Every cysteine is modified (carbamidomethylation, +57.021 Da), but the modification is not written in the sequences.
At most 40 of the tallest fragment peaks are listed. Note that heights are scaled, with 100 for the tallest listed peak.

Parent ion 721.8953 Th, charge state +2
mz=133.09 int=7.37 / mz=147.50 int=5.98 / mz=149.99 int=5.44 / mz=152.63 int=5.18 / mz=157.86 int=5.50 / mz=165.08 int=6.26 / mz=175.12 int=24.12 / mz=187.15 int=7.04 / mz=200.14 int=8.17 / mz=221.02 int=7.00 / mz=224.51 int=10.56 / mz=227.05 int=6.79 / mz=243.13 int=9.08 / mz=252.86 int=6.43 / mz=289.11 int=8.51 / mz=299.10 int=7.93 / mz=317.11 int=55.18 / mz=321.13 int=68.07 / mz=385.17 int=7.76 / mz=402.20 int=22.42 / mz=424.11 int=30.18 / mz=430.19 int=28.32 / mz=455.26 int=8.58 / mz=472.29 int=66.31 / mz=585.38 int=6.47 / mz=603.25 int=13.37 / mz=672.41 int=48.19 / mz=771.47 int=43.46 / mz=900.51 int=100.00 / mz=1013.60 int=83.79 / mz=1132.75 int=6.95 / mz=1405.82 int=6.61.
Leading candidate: DSNILEVSIPVTR (99%)
Elemental formula: C62H107N17O22; Precursor mass error: -1.1 ppm; Intensity explained: 70%; Cleavages seen: 8 of 12; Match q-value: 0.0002; Observed mass: 1441.776 Da; Order not fixed by the main ion series: D1-N3, P10-T12
Matched peaks: y(1) 175.12, y(4) 472.29, y(5) 585.38, y(6) 672.41, y(7) 771.47, y(8) 900.51, y(9) 1013.60, b(3) 317.11, b(4) 430.19, y(4)-NH3 455.26, b(3)-H2O 299.10, a(3) 289.11, a(4) 402.20, internal LE 243.13

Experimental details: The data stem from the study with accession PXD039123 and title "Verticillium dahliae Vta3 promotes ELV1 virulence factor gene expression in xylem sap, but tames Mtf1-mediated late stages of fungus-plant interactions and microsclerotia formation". The sample was taken from Verticillium dahliae JR2. Recorded for this sample: strain: JR2; material: mycelium; medium: potato dextrose medium; time: 5 days growth; extract: GFP-Trap pull-down eluate. The proteins were cleaved with trypsin. Recorded on Q Exactive HF. Multiply charged fragments may be listed at their singly charged m/z, since the data were charge-deconvoluted.